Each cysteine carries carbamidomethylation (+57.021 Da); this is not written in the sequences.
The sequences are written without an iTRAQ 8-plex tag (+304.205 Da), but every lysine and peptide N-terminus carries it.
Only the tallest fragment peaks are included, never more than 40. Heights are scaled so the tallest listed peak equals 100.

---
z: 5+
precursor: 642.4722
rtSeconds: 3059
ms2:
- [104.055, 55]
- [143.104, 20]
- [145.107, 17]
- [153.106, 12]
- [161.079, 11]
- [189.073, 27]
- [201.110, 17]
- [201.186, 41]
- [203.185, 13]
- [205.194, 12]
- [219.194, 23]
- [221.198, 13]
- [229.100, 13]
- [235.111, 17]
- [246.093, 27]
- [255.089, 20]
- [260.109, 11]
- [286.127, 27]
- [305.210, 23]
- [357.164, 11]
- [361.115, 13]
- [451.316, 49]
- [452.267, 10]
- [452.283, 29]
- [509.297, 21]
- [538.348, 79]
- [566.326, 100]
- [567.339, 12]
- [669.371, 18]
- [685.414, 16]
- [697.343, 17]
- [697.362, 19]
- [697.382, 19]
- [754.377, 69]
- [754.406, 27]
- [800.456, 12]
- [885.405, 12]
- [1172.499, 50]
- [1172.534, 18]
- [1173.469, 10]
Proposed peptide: FGGMGMGDDPMGAMGAMGGMGGMDFSK
Match confidence: 0.90
Alternative assignments: n/a
Mods: only the fixed ones
Elemental formula: C119[13C]14H210N34[15N]2O41S7
Error: -20.7 ppm
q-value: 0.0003
Neutral mass: 3207.325 Da
Residues whose order the peaks leave open: M6-D9, P10-M23
Assigned peaks: {"104.055": "imm M", "229.100": "internal PM", "305.210": "tag ion", "361.115": "internal GMGD", "451.316": "y1", "452.283": "b1", "509.297": "b2", "538.348": "y2", "566.326": "b3", "669.371": "a4", "685.414": "y3", "697.362": "b4", "754.377": "b5", "800.456": "y4", "1172.499": "b9"}

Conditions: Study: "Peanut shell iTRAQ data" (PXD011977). This sample is of Arachis hypogaea origin. Recorded for this sample: run type: fraction series; material: shell; extract: high-pH reversed-phase peptide fraction; itraq channels: mixed treatment conditions. Enzyme used for proteolysis: trypsin. Run on TripleTOF 5600.